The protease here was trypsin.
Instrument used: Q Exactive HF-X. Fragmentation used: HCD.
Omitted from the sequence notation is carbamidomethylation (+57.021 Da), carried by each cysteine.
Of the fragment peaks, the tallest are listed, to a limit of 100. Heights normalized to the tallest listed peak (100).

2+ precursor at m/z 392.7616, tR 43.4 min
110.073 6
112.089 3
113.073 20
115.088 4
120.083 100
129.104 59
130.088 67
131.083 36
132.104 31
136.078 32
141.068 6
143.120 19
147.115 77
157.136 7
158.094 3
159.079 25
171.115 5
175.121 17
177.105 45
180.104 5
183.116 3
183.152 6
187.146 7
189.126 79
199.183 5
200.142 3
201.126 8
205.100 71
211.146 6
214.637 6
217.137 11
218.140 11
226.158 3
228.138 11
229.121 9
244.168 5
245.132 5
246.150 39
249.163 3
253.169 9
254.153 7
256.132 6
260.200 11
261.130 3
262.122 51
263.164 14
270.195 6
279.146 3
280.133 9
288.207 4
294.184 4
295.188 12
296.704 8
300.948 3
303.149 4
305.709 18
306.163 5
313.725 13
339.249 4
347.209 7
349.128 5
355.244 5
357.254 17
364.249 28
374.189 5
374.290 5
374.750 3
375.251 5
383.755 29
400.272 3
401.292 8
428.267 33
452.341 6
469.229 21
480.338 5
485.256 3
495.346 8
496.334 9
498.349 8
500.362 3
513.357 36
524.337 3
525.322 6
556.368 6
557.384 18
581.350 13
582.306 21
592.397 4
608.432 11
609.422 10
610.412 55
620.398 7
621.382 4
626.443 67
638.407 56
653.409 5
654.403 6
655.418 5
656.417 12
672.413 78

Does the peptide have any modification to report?
Negative.

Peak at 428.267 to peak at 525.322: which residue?
Peak-to-peak difference 97.055; matches proline (P), residue mass 97.053.

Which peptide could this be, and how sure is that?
{"GTIRPLK": 0.99}

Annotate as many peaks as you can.
- 147.115: y1
- 260.200: y2
- 357.254: y3
- 513.357: y4
- 626.443: y5
- 313.725: y5^2+
- 364.249: y6^2+
- 159.079: b2
- 428.267: b4
- 214.637: b4^2+
- 525.322: b5
- 263.164: b5^2+
- 638.407: b6
- 129.104: y1-H2O
- 130.088: y1-NH3
- 495.346: y4-H2O
- 496.334: y4-NH3
- 609.422: y5-NH3
- 355.244: y6-H2O^2+
- 141.068: b2-H2O
- 254.153: b3-H2O
- 620.398: b6-H2O
- 621.382: b6-NH3
- 131.083: a2
- 244.168: a3
- 400.272: a4
- 610.412: a6
- 383.755: prec-H2O^2+
- 480.338: IRPL internal
- 112.089: imm. R-NH3